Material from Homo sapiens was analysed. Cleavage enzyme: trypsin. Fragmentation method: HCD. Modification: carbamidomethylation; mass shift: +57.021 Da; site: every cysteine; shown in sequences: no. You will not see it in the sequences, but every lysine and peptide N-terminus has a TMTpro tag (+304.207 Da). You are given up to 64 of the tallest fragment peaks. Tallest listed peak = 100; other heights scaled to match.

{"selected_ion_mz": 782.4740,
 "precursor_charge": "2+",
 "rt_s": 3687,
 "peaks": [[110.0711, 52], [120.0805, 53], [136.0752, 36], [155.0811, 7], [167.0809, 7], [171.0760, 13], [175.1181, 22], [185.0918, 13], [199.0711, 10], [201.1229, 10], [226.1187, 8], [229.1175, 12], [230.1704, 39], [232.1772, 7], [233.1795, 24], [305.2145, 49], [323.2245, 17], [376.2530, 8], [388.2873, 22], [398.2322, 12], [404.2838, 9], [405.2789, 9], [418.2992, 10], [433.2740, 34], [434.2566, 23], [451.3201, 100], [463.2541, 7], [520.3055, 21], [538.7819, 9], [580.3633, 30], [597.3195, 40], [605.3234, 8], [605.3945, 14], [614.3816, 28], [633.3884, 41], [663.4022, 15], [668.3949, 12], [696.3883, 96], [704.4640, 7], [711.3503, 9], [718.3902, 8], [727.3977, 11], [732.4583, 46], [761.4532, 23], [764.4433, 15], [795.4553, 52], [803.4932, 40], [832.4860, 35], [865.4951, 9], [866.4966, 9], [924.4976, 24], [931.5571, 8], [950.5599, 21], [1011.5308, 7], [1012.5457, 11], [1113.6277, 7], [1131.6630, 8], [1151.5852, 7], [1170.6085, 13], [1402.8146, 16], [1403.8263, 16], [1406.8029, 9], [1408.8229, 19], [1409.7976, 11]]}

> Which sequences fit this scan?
{"QSLVAFYK": "confident"}

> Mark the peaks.
immonium F 120.0805, immonium Y 136.0752, tag ion 305.2145, a1 405.2789, b1 433.2740, y1 451.3201, b2 520.3055, a3 605.3945, y2 614.3816, b3 633.3884, a4 704.4640, b4 732.4583, y3 761.4532, b5 803.4932, y4 832.4860, y5 931.5571, b6 950.5599, b7 1113.6277, y7 1131.6630

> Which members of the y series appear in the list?
y1, y2, y3, y4, y5 and y7.

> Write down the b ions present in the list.
b1, b2, b3, b4, b5, b6 and b7.

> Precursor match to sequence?
Compared with the calculated m/z (782.4732), the error amounts to +1.1 ppm.

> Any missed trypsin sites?
None were missed.